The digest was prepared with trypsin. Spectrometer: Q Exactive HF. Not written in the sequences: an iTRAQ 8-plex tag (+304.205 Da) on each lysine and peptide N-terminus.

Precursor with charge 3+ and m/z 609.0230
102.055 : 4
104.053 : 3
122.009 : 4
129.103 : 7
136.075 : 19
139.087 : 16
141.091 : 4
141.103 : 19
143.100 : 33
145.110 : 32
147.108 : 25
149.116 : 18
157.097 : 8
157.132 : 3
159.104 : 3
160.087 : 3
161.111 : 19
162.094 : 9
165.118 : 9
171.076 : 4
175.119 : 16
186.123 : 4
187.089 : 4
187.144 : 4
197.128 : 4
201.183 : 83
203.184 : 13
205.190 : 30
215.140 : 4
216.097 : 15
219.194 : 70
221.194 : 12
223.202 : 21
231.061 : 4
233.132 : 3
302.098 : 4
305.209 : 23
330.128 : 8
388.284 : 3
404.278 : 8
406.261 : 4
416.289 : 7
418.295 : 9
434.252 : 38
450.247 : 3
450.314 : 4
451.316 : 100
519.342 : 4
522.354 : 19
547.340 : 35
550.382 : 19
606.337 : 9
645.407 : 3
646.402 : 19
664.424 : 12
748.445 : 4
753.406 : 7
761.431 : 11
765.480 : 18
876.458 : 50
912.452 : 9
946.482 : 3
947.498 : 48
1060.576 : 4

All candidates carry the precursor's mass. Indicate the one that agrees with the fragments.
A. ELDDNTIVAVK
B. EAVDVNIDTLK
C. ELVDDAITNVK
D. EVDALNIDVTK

C: ELVDDAITNVK. Matched b and y ion counts: 4 for A, 2 for B, 11 for C and 2 for D.

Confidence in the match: 99%
Assignments:
102.055	imm(E)
302.098	DDA internal
305.209	whole tag
330.128	VDD internal
406.261	a1
434.252	b1
451.316	y1
519.342	a2
547.340	b2
550.382	y2
646.402	b3
664.424	y3
748.445	y4-NH3
761.431	b4
765.480	y4
876.458	b5
947.498	b6
1060.576	b7